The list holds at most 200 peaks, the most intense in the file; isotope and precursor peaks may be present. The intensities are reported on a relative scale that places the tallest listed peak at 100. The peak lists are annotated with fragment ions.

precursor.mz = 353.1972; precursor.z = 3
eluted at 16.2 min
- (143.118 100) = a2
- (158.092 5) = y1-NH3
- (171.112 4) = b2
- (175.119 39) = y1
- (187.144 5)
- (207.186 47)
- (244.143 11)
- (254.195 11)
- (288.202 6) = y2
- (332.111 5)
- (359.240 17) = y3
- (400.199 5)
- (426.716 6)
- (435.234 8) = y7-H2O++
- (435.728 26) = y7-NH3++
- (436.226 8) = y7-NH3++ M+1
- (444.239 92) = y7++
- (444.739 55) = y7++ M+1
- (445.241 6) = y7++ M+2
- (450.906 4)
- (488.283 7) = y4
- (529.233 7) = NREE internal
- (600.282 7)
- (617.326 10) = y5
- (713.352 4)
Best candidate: GLNREEALR (99%)
Modified residues: none
Chemical formula: C43H76N16O15
Precursor mass error: +2.0 ppm
Explained intensity: 79%
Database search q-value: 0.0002
Residues the ladder does not order: G1-L2, N3-R4

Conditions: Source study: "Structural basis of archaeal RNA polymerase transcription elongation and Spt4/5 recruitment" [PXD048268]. The sample was sourced from Pyrococcus furiosus. Structure-function study of archaeal RNA polymerase and Spt4/5 in Pyrococcus furiosus. Affinity purification-mass spectrometry compared His-tagged RNA polymerase (rpoD-tagged strain) pulldowns with a His-tag-only control strain to identify interacting proteins, four replicates each. His-tag pulldown on MagneHis beads from lysed cells, acetone precipitation, SDS-PAGE with 23 gel slices, in-gel trypsin digestion, C18 nanoLC, Q Exactive HF DDA Top30; Mascot-merged results per lane. Sample conditions: strain: HisOnly; material: His-tag affinity eluate from cell lysate; genotype: plasmid expressing 6xHis-tag only; treatment: pulldown bait: His-tag only (control); time: 12 hours growth; medium: half-strength SME with yeast extract, peptone, pyruvate; setting: 95 °C, anaerobic. Proteins were subjected to digestion with trypsin. For these measurements the instrument was Q Exactive HF.